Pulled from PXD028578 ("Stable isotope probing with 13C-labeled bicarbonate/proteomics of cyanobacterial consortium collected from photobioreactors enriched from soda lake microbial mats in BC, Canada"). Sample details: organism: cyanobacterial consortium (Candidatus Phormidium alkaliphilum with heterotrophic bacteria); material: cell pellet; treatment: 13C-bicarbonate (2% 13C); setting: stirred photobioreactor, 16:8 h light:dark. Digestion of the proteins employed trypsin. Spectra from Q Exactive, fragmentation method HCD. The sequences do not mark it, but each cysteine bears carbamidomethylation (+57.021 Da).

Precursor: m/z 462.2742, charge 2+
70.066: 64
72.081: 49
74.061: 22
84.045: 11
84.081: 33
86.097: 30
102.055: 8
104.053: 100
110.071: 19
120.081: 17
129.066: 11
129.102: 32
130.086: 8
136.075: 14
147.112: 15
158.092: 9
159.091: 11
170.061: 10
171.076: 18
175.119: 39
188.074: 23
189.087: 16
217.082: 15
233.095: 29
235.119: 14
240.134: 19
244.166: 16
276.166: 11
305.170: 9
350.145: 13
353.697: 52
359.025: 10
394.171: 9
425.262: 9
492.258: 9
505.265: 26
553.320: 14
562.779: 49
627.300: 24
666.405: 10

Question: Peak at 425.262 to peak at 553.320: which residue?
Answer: The peaks are 128.058 apart, matching glutamine (Q) with residue mass 128.059.

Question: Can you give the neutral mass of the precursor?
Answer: 922.534 Da, from (m/z − 1.00728) × 2.

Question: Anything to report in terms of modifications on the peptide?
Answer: No.

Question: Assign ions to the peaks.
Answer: 175.119 y1 +R, 425.262 y3 +HL, 553.320 y4 +Q, 666.405 y5 +L, 158.092 y1-NH3, 240.134 b3-H2O, 72.081 V immonium, 74.061 T immonium, 84.045 Q-NH3 immonium, 86.097 L/I immonium, 110.071 H immonium

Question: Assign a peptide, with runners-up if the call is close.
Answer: GTVLQHLR
Certainty: 0.98